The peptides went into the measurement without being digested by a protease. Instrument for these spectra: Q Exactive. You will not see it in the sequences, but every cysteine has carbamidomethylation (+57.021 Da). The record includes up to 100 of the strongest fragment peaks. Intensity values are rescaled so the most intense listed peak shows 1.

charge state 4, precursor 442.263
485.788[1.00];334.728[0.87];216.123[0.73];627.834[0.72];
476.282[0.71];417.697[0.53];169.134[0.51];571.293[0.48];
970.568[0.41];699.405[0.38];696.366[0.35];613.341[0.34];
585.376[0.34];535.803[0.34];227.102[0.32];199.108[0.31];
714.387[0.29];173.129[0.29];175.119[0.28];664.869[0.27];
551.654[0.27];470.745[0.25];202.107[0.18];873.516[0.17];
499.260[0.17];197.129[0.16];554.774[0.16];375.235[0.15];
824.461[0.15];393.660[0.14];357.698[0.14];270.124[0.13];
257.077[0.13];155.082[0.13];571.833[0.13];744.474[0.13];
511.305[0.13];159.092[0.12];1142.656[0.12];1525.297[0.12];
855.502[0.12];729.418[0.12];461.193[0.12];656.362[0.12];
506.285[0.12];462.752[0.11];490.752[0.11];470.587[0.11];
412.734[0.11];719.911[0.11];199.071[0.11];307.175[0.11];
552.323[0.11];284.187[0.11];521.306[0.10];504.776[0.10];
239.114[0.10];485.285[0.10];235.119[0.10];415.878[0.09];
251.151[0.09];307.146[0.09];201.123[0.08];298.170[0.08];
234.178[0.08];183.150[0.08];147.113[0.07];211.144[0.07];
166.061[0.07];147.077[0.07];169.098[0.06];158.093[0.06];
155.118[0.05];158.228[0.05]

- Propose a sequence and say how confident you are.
  LPVKWTAPEALREKK
Match confidence: very strong, 99%

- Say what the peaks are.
  y1+ = 147.113, imm W = 159.092, a2+ = 183.150, b2+ = 211.144, y8++ = 485.788, internal-PVKW = 511.305, y9++ = 521.306, y14+++ = 551.654, y10++ = 571.833, y11-NH3++ = 656.362, y11++ = 664.869, internal-PEALRE = 696.366, y12-H2O++ = 719.911, y6+ = 744.474, y7-H2O+ = 855.502, y7+ = 873.516, y8+ = 970.568, y10+ = 1142.656

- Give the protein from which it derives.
  Tyrosine-protein kinase CSK (Csk, P41241, Mus musculus), residues 348 to 362.

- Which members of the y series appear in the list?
  y1, y6, y7, y8, y9, y10, y11 and y14.

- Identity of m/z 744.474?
  It is y6+ at m/z 744.474: the last 6 residues (ALREKK), charge 1+.